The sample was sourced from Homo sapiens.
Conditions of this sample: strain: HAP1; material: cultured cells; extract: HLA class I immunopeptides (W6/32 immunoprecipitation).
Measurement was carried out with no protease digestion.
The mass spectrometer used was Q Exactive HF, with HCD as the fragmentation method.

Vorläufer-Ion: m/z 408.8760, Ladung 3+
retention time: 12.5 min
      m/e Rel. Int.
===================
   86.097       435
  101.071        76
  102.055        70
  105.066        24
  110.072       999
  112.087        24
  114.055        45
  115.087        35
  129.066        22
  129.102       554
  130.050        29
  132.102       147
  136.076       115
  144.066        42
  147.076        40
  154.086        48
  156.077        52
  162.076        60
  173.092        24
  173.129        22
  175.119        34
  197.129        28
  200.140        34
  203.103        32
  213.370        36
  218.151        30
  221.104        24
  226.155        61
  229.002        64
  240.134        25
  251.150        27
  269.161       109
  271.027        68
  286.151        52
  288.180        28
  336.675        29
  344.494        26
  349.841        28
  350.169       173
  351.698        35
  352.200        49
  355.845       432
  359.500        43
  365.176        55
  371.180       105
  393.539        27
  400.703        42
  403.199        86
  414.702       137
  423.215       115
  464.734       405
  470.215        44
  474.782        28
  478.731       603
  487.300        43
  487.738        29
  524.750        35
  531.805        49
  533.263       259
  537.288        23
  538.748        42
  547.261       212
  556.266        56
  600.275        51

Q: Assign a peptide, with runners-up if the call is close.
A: REREEQQHL
Assignment confidence: 98%

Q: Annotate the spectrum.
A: 132.102 -> y1 +L | 269.161 -> y2 +H | 286.151 -> b2 +RE | 414.702 -> b6++ | 478.731 -> b7++ +Q | 547.261 -> b8++ +H | 251.150 -> y2-H2O | 470.215 -> b7-NH3++ | 538.748 -> b8-NH3++ | 403.199 -> prec-NH3+++ | 86.097 -> immonium L/I | 101.071 -> immonium Q | 102.055 -> immonium E | 110.072 -> immonium H | 112.087 -> immonium R-NH3